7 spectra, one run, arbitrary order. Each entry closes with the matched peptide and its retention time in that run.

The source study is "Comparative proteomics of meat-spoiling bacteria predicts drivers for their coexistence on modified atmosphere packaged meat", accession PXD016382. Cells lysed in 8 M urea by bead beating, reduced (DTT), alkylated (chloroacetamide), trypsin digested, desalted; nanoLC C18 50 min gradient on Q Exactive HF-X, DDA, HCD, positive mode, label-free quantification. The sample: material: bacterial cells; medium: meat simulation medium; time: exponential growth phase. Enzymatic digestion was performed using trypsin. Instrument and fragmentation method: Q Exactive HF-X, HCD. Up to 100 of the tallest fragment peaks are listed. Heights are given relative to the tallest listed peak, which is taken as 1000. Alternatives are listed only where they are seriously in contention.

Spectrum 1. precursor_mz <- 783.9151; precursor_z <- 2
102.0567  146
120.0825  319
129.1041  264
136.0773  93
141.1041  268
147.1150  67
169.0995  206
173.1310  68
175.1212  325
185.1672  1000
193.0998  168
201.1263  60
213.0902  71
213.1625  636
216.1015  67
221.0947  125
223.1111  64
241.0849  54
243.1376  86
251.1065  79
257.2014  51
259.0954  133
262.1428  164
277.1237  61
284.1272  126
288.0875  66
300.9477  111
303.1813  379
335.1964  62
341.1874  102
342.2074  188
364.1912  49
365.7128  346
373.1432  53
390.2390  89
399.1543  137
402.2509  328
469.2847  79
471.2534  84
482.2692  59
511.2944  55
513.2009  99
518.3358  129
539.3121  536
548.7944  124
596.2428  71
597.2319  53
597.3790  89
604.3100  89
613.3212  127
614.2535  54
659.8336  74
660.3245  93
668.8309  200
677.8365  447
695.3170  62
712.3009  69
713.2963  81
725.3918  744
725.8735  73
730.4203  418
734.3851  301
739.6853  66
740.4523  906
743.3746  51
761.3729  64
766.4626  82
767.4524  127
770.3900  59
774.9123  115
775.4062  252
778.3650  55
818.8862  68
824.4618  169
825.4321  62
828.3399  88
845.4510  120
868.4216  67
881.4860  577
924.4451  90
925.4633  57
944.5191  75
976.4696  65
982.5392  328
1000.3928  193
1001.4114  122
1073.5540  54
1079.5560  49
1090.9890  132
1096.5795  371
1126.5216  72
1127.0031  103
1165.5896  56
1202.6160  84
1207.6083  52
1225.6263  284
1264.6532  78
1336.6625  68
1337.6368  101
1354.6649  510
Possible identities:
* VIEENTGVWHVQR, 0.99
Peaks accounted for: {"102.0567": "immonium E", "175.1212": "y1", "185.1672": "a2", "213.1625": "b2", "216.1015": "int. NT", "241.0849": "int. EE-H2O", "243.1376": "int. IE", "259.0954": "int. EE", "303.1813": "y2", "342.2074": "b3", "373.1432": "int. EEN", "402.2509": "y3", "471.2534": "b4", "539.3121": "y4", "548.7944": "y9++", "604.3100": "y10-H2O++", "613.3212": "y10++", "668.8309": "y11-H2O++", "677.8365": "y11++", "725.3918": "y5", "725.8735": "y12-NH3++", "734.3851": "y12++", "743.3746": "b7", "774.9123": "prec-H2O++", "775.4062": "prec-NH3++", "824.4618": "y6", "881.4860": "y7", "982.5392": "y8", "1079.5560": "y9-NH3", "1096.5795": "y9", "1165.5896": "b10", "1207.6083": "y10-H2O", "1225.6263": "y10", "1264.6532": "b11", "1336.6625": "y11-H2O", "1337.6368": "y11-NH3", "1354.6649": "y11"}
Recorded at 39.1 min

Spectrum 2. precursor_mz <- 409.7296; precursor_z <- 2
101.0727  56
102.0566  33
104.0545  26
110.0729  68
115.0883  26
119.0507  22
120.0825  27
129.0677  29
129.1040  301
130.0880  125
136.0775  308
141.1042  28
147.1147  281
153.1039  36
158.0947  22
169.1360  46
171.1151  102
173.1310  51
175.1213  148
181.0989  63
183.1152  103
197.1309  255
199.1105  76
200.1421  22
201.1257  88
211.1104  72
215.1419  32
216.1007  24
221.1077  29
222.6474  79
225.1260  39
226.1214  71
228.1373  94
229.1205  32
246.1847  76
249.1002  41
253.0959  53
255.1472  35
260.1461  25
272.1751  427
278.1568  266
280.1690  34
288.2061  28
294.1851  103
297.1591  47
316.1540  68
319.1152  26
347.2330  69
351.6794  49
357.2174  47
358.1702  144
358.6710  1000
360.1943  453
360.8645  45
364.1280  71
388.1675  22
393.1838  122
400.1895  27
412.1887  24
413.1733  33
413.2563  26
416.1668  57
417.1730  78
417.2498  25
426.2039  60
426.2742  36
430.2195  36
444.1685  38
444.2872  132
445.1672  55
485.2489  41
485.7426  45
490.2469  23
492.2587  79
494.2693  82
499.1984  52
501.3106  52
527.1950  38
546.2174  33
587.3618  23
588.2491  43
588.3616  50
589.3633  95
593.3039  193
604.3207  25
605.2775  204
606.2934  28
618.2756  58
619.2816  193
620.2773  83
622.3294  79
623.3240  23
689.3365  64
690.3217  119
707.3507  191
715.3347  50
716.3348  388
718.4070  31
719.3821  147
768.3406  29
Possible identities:
* VPQAEFK, 0.98
Peaks accounted for: {"101.0727": "immonium Q", "102.0566": "immonium E", "120.0825": "immonium F", "129.1040": "y1-H2O", "130.0880": "y1-NH3", "147.1147": "y1", "169.1360": "a2", "197.1309": "b2", "294.1851": "y2", "351.6794": "y6-NH3++", "360.1943": "y6++", "494.2693": "y4", "604.3207": "y5-H2O", "622.3294": "y5", "719.3821": "y6"}
Looks chimeric with: LNTVDMK, 2+, precursor 410.72. Ions: b2 228.1373, y2 278.1568, y3 393.1838, y4 492.2587, y5 593.3039, y6 707.3507
Recorded at 31.0 min

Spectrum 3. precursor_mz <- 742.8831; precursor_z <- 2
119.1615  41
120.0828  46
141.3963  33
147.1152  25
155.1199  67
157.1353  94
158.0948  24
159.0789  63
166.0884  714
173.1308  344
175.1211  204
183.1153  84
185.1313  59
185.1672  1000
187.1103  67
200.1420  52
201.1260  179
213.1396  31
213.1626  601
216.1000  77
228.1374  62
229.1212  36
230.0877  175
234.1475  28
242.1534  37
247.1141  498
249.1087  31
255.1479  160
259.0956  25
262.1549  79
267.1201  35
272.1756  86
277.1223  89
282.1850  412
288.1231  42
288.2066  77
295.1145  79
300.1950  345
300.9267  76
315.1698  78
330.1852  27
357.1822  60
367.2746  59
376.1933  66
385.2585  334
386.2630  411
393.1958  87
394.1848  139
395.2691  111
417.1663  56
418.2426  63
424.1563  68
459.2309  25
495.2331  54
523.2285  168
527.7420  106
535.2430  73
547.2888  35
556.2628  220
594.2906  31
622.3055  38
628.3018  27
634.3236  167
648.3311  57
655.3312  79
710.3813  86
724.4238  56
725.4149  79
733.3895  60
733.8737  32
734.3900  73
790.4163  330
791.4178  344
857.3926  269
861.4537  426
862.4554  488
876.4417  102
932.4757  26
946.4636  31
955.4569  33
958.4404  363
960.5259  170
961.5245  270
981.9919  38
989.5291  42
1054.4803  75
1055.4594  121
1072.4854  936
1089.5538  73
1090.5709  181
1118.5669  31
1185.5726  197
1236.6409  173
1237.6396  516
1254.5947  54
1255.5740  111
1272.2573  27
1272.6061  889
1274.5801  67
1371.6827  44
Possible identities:
* IVSINTDSVYMSR, 0.99
Peaks accounted for: {"158.0948": "y1-NH3", "173.1308": "int. SI-CO", "175.1211": "y1", "183.1153": "int. SI-H2O", "185.1672": "a2", "187.1103": "int. VS", "200.1420": "int. IN-CO", "201.1260": "int. SI", "213.1626": "b2", "216.1000": "int. NT", "228.1374": "int. IN", "262.1549": "y2", "267.1201": "int. YM-CO", "282.1850": "b3-H2O", "295.1145": "int. YM", "300.1950": "b3", "315.1698": "int. SIN", "393.1958": "y3", "395.2691": "b4-H2O", "527.7420": "y9-H2O++", "556.2628": "y4", "655.3312": "y5", "733.8737": "prec-H2O++", "857.3926": "y7", "958.4404": "y8", "1054.4803": "y9-H2O", "1055.4594": "y9-NH3", "1072.4854": "y9", "1185.5726": "y10", "1254.5947": "y11-H2O", "1255.5740": "y11-NH3", "1272.6061": "y11", "1371.6827": "y12"}
Looks chimeric with: VM[+15.9949]FEVAGVSEATAR, 2+, precursor 741.88. Ions: b2 247.1141, b3 394.1848, y4 418.2426, b4 523.2285, y5 547.2888, y6 634.3236, y7 733.3895, y8 790.4163, y9 861.4537, y10 960.5259, y12 1236.6409
Recorded at 45.9 min

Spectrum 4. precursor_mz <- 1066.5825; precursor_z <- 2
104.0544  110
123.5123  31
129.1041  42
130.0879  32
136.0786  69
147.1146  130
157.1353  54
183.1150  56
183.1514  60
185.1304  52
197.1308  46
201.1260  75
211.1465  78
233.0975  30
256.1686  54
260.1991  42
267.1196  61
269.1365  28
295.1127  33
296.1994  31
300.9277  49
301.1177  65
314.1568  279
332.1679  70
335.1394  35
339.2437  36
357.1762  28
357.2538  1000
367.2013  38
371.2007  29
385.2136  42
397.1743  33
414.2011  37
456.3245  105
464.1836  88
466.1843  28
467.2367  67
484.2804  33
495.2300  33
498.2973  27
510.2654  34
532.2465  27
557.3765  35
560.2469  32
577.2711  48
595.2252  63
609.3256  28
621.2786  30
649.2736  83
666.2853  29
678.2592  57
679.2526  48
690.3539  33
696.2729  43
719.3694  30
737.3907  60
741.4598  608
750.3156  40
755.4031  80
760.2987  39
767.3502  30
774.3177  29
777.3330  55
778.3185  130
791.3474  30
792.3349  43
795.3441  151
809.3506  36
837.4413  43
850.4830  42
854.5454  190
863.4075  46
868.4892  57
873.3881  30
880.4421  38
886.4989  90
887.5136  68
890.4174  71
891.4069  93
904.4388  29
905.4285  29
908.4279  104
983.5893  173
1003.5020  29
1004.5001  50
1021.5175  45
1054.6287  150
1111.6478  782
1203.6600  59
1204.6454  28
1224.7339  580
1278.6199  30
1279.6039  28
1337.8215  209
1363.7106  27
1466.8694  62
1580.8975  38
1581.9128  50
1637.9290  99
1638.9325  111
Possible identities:
* VTMYGNEILGAELPSTVPLK, 0.99
Peaks accounted for: {"104.0544": "immonium M", "129.1041": "y1-H2O", "130.0879": "y1-NH3", "136.0786": "immonium Y", "147.1146": "y1", "183.1150": "b2-H2O", "183.1514": "int. LP-CO", "197.1308": "int. VP", "201.1260": "b2", "211.1465": "int. LP", "233.0975": "int. TM", "260.1991": "y2", "267.1196": "int. MY-CO", "295.1127": "int. MY", "301.1177": "int. GNE", "314.1568": "b3-H2O", "332.1679": "b3", "335.1394": "int. YGN", "339.2437": "y3-H2O", "357.2538": "y3", "385.2136": "int. PSTV", "414.2011": "int. GNEI", "456.3245": "y4", "464.1836": "int. YGNE", "466.1843": "int. MYGN", "467.2367": "a4", "495.2300": "b4", "557.3765": "y5", "649.2736": "b6-NH3", "741.4598": "y7", "767.3502": "a7", "777.3330": "b7-H2O", "778.3185": "b7-NH3", "795.3441": "b7", "854.5454": "y8", "890.4174": "b8-H2O", "891.4069": "b8-NH3", "908.4279": "b8", "983.5893": "y9", "1003.5020": "b9-H2O", "1021.5175": "b9", "1054.6287": "y10", "1111.6478": "y11", "1224.7339": "y12", "1278.6199": "b12", "1337.8215": "y13", "1466.8694": "y14", "1580.8975": "y15", "1581.9128": "y15 M+1", "1637.9290": "y16", "1638.9325": "y16 M+1"}
Recorded at 58.8 min

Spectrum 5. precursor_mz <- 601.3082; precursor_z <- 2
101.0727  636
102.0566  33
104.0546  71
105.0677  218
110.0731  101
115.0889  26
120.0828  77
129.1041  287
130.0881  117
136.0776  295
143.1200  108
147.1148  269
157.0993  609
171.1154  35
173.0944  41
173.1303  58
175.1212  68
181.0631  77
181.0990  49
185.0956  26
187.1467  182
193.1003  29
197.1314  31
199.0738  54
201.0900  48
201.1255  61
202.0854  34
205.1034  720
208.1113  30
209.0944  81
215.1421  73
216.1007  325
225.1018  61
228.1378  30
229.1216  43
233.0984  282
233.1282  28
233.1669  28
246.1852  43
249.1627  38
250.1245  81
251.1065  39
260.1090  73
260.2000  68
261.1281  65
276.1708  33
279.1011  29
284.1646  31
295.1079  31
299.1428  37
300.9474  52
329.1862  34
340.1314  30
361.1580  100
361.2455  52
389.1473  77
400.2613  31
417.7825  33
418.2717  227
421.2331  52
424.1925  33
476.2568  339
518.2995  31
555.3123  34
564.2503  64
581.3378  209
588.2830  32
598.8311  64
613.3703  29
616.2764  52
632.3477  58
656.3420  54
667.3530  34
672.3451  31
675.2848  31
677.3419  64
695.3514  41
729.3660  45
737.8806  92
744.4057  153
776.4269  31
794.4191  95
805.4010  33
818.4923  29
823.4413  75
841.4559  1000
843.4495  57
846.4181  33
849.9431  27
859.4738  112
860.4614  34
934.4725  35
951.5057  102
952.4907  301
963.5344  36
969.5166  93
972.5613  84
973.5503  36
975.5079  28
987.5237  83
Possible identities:
* TMQPYYGTLK, 0.99
Peaks accounted for: {"101.0727": "immonium Q", "104.0546": "immonium M", "129.1041": "y1-H2O", "130.0881": "y1-NH3", "136.0776": "immonium Y", "147.1148": "y1", "187.1467": "int. TL-CO", "197.1314": "int. TL-H2O", "205.1034": "a2", "215.1421": "int. TL", "233.0984": "b2", "260.1090": "int. MQ", "260.2000": "y2", "261.1281": "int. PY", "361.1580": "b3", "361.2455": "y3", "400.2613": "y4-H2O", "418.2717": "y4", "421.2331": "y7++", "424.1925": "int. PYY", "476.2568": "y8-H2O++", "581.3378": "y5", "695.3514": "int. PYYGTL", "744.4057": "y6", "823.4413": "y7-H2O", "841.4559": "y7", "951.5057": "y8-H2O", "952.4907": "y8-NH3", "969.5166": "y8"}
Recorded at 40.5 min

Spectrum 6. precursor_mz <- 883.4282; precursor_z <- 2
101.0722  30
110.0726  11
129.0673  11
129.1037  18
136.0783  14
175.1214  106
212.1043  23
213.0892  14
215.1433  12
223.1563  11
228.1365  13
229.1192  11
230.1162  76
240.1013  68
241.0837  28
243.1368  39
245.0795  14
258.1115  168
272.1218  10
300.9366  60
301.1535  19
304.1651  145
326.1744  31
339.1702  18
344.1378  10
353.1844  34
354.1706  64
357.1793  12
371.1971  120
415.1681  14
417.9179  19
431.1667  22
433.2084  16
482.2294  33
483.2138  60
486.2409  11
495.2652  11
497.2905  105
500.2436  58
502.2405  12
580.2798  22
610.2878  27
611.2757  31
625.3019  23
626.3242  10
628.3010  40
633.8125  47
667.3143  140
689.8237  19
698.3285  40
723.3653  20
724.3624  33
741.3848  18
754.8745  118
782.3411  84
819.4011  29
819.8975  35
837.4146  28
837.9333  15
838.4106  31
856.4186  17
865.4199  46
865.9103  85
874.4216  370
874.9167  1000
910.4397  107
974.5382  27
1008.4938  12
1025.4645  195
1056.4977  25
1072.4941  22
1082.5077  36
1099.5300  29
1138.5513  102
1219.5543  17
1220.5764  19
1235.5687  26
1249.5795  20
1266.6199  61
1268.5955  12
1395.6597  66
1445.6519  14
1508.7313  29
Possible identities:
* QEIEQIDKDSFEER, 0.99
Peaks accounted for: {"101.0722": "a1", "175.1214": "y1", "215.1433": "int. EI-CO", "229.1192": "int. ID", "230.1162": "a2", "240.1013": "b2-H2O", "241.0837": "b2-NH3", "243.1368": "int. EI", "258.1115": "b2", "304.1651": "y2", "353.1844": "b3-H2O", "354.1706": "b3-NH3", "357.1793": "int. QID", "371.1971": "b3", "433.2084": "y3", "482.2294": "b4-H2O", "483.2138": "b4-NH3", "500.2436": "b4", "580.2798": "y4", "610.2878": "b5-H2O", "611.2757": "b5-NH3", "625.3019": "y10-NH3++", "628.3010": "b5", "633.8125": "y10++", "667.3143": "y5", "689.8237": "y11-NH3++", "698.3285": "y11++", "723.3653": "b6-H2O", "724.3624": "b6-NH3", "741.3848": "b6", "754.8745": "y12++", "782.3411": "y6", "819.4011": "y13++", "819.8975": "y13++ M+1", "838.4106": "b7-H2O", "856.4186": "b7", "874.4216": "prec-H2O++", "874.9167": "prec-NH3++", "910.4397": "y7", "1025.4645": "y8", "1082.5077": "b9-NH3", "1099.5300": "b9", "1138.5513": "y9", "1249.5795": "y10-NH3", "1266.6199": "y10", "1395.6597": "y11", "1445.6519": "b12-NH3", "1508.7313": "y12"}
Recorded at 38.7 min

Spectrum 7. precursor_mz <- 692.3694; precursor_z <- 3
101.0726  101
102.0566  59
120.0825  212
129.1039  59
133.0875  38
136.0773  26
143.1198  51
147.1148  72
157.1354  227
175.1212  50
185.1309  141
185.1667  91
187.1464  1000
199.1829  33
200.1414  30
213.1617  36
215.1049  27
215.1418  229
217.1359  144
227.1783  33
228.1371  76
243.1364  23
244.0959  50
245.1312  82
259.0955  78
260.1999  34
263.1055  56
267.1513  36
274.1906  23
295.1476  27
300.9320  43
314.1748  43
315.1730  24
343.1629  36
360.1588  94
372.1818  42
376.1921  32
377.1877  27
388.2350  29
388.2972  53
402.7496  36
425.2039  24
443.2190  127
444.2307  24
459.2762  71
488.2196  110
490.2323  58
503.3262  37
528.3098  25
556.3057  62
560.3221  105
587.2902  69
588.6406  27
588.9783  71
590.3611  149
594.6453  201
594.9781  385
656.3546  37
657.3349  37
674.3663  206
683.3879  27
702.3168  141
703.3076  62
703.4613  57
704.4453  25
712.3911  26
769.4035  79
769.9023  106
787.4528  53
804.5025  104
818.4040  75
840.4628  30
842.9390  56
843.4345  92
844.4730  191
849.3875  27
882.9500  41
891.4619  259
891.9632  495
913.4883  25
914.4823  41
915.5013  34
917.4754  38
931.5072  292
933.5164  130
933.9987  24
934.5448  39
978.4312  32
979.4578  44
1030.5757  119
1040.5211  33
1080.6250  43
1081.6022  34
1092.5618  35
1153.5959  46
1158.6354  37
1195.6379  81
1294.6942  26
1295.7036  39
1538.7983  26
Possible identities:
* AIEEIFDVQVSGLNTANVR, 0.90
Peaks accounted for: {"101.0726": "immonium Q", "102.0566": "immonium E", "120.0825": "immonium F", "157.1354": "a2", "175.1212": "y1", "185.1309": "b2", "274.1906": "y2", "314.1748": "b3", "315.1730": "int. QVS", "343.1629": "int. DVQ", "372.1818": "int. IEE", "376.1921": "int. IFD", "388.2350": "y3", "425.2039": "b4-H2O", "443.2190": "b4", "459.2762": "y4", "490.2323": "int. FDVQ", "528.3098": "a5", "556.3057": "b5", "560.3221": "y5", "656.3546": "y6-H2O", "657.3349": "y6-NH3", "674.3663": "y6", "787.4528": "y7", "818.4040": "b7", "844.4730": "y8", "913.4883": "y9-H2O", "914.4823": "y9-NH3", "917.4754": "b8", "931.5072": "y9", "1030.5757": "y10", "1158.6354": "y11"}
Recorded at 58.1 min